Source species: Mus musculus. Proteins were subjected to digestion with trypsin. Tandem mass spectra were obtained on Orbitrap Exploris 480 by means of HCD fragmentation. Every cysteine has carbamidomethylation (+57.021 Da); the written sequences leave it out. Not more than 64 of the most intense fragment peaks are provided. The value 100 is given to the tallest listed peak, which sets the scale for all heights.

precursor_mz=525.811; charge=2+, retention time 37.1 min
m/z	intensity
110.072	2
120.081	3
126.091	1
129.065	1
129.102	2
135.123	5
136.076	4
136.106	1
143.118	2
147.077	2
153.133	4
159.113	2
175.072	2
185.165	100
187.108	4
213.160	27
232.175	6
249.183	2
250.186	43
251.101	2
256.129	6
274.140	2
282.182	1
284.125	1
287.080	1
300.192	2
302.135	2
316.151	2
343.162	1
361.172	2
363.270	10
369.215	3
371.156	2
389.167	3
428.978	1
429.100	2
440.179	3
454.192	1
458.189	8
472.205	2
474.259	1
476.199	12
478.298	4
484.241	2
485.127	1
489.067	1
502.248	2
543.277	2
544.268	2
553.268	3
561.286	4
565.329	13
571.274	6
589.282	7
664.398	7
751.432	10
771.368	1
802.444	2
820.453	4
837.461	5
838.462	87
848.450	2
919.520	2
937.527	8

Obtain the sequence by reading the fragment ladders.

Taking the precursor at m/z 525.811 with its charge of 2+, we get a neutral mass of 1049.607 Da.

y series, read from the C-terminus, beginning at water plus a proton (19.018):
y1 153.133: +134.115 = K(+6.02)
y2 250.186: +97.053 = P
y3 363.270: +113.084 = L/I
y4 478.298: +115.028 = D
y5 565.329: +87.031 = S
y6 664.398: +99.069 = V
y7 751.432: +87.034 = S
y8 838.462: +87.030 = S
y9 937.527: +99.065 = V
Remainder from the last y ion to MH+: 113.09 = L/I

b ions in order from the N-terminus, measured from a proton (1.007):
b2 213.160: +212.153 = possibly L/I + V (order not shown)
b3 300.192: +87.032 = S

Matched peptide: LVSSVSDLPK(+6.02). Calculated mass: 1049.606 Da. The masses do not tell L from I, so that choice is not read from the ladders.

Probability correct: 99%
Interpreted peaks:
153.133 y1
250.186 y2
363.270 y3
478.298 y4
565.329 y5
664.398 y6
751.432 y7
838.462 y8
937.527 y9
213.160 b2
300.192 b3
135.123 y1-H2O
136.106 y1-NH3
232.175 y2-H2O
820.453 y8-H2O
919.520 y9-H2O
282.182 b3-H2O
369.215 b4-H2O
185.165 a2
147.077 internal SS-CO
159.113 internal VS-CO
175.072 internal SS
187.108 internal VS
256.129 internal VSS-H2O
274.140 internal VSS
284.125 internal VSD-H2O
302.135 internal VSD
316.151 internal SDL
361.172 internal SSVS
389.167 internal SVSD